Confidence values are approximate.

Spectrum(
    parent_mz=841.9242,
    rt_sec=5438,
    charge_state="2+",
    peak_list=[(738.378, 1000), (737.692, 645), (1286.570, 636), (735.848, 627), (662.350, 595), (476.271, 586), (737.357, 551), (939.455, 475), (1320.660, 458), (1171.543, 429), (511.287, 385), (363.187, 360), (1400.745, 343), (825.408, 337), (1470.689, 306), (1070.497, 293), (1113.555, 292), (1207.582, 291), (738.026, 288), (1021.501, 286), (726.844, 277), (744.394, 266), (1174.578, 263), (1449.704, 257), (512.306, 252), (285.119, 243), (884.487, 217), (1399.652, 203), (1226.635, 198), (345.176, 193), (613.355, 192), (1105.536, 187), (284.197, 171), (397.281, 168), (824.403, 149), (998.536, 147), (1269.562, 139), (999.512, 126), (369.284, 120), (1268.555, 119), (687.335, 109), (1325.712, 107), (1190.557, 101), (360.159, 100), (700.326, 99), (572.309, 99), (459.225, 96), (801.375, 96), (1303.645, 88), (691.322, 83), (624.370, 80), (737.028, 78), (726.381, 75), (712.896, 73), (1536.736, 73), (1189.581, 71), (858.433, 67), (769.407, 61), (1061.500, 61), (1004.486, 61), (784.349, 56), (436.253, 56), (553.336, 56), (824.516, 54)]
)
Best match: LVALDTMNYWIESK
Certainty: confident, 99%
Calculated monoisotopic mass: 1681.8385 Da | Observed mass: 1681.834 Da | Order not shown by the fragments: L1-V2
Ions assigned:
1286.570,y10
735.848,y12++
662.350,y5
476.271,y4
939.455,y7
1320.660,b11
1171.543,y9
363.187,y3
825.408,y6
1470.689,y12
1070.497,y8
1207.582,b10
1021.501,b9
726.844,y12-H2O++
744.394,b7
1449.704,b12
512.306,b5
1399.652,y11
345.176,y3-H2O
613.355,b6
284.197,b3
397.281,b4
1269.562,y10-H2O isotope
369.284,a4
1268.555,y10-H2O
1190.557,b10-NH3
700.326,y11++
1303.645,b11-NH3
691.322,y11-H2O++
726.381,b7-H2O
1536.736,b13
858.433,b8

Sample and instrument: The peptides come from proteins digested with trypsin. Which instrument and fragmentation? LTQ Orbitrap Velos and CID.